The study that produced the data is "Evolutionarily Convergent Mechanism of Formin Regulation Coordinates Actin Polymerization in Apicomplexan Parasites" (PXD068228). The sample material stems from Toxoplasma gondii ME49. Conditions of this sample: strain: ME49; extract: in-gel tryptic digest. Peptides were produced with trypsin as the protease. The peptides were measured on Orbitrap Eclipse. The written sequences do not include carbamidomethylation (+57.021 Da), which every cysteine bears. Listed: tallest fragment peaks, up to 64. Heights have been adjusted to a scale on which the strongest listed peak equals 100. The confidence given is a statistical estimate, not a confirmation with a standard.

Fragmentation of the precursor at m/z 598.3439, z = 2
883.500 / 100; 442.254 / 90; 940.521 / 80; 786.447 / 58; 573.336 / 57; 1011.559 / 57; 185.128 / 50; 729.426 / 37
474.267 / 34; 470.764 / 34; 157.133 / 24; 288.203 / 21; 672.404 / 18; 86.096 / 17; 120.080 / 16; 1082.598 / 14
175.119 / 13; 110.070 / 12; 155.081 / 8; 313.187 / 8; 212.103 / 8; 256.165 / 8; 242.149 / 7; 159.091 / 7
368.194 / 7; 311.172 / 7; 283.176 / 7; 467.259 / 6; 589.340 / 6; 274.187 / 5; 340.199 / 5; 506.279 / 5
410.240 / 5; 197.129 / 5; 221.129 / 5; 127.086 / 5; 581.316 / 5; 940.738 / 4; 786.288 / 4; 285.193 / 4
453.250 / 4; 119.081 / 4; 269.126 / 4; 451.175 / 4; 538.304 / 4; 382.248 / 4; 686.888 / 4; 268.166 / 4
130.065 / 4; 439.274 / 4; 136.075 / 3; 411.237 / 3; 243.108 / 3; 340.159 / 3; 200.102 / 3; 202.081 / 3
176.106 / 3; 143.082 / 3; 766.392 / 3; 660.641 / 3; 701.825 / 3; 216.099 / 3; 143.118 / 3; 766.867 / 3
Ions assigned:
86.096 imm. L/I
127.086 GP-CO internal
143.082 AA internal
155.081 GP internal
157.133 a(2)
175.119 y(1)
185.128 b(2)
200.102 AAG internal
212.103 GPG internal
256.165 b(3)
269.126 GPGG internal
285.193 a(4)
288.203 y(2)
311.172 PGGV internal
313.187 b(4)
382.248 a(5)
410.240 b(5)
442.254 y(9)²⁺
467.259 b(6)
470.764 y(10)²⁺
474.267 y(4)
506.279 y(11)²⁺
573.336 y(5)
589.340 precursor-H2O²⁺
672.404 y(6)
729.426 y(7)
786.447 y(8)
883.500 y(9)
940.521 y(10)
1011.559 y(11)
1082.598 y(12)
First choice: LAAGPGGVVGEIR
How sure: 99%
Modified residues: none | Precursor mass error: +1.0 ppm | Share of listed intensity explained: 84% | From protein: Lectin family protein (TGME49_258950, S8F149) | Species: Toxoplasma gondii | Observed mass: 1194.673 Da | Order not shown by the fragments: G10-E11